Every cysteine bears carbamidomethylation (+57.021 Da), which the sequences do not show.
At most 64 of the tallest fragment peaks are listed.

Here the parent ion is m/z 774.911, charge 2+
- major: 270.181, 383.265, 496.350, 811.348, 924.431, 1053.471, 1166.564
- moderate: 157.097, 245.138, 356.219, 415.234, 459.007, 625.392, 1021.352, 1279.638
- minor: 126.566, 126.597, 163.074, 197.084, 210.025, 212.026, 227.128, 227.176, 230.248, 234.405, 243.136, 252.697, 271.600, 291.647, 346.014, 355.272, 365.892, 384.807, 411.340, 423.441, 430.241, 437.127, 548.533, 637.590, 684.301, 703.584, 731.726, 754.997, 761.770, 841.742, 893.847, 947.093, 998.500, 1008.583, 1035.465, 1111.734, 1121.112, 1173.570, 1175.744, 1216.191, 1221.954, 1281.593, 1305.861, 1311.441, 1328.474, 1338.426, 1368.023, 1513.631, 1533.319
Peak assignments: y7 811.348, y8 924.431, y9 1053.471, y10 1166.564, y11 1279.638, b1 157.097, b2 270.181, b3 383.265, b4 496.350, b5 625.392, y9-H2O 1035.465, a3 355.272, internal II 227.176, internal LE 243.136, internal ILE 356.219
Candidates, best first:
* [Carbamyl]-LIILELPSDDYSK, fairly confident
Formula: C70H113N15O24; Calculated monoisotopic mass: 1547.8083 Da; Observed mass: 1547.807 Da

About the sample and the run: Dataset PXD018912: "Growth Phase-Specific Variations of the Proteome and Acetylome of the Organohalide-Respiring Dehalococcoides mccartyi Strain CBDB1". The sample was taken from Dehalococcoides mccartyi CBDB1. Sample conditions: strain: CBDB1; material: cells; medium: carbonate-buffered synthetic medium with acetate, hydrogen and 1,2,3-trichlorobenzene. Protease: trypsin.